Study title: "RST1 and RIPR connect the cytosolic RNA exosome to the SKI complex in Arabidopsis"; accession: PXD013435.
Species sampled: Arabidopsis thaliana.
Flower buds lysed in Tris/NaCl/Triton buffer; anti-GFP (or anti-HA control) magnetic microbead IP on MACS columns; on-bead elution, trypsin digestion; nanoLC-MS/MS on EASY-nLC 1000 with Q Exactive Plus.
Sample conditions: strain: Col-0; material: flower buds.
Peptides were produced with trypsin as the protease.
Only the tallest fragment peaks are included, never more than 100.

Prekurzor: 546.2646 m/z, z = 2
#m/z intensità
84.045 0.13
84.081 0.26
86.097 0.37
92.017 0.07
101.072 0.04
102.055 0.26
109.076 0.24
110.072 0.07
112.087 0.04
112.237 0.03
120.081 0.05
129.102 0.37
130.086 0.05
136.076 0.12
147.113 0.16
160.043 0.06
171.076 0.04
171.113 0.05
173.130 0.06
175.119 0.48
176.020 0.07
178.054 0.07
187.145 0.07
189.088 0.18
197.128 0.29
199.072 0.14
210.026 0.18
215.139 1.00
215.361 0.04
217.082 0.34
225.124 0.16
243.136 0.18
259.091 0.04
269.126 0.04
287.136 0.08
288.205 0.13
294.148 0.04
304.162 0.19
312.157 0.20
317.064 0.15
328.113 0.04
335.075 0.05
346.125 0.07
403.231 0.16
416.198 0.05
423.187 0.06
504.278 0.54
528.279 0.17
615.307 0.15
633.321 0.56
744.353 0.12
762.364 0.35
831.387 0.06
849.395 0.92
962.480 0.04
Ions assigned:
y1	175.119
y2	304.162
y3	403.231
y4	504.278
y5	633.321
y6	762.364
y7	849.395
y8	962.480
b2	243.136
y2-NH3	287.136
y5-H2O	615.307
y6-H2O	744.353
y7-H2O	831.387
y7-H2O++	416.198
b2-H2O	225.124
b3-H2O	312.157
a1	102.055
a2	215.139
internal-SE-CO	189.088
internal-SE-H2O	199.072
internal-SE	217.082
internal-EE	259.091
internal-SEE-H2O	328.113
internal-SEE	346.125
imm. E-H2O	84.045
imm. L/I	86.097
imm. R-NH3	112.087
Proposed peptide: ELSEETVER
How sure: very high, 99%
Close rivals: none close
PTMs: none
Calculated mass: 1090.5142 Da
Explained intensity: 69%
Cleavages seen: 8 of 8
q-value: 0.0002
Order not fixed by the main ion series: none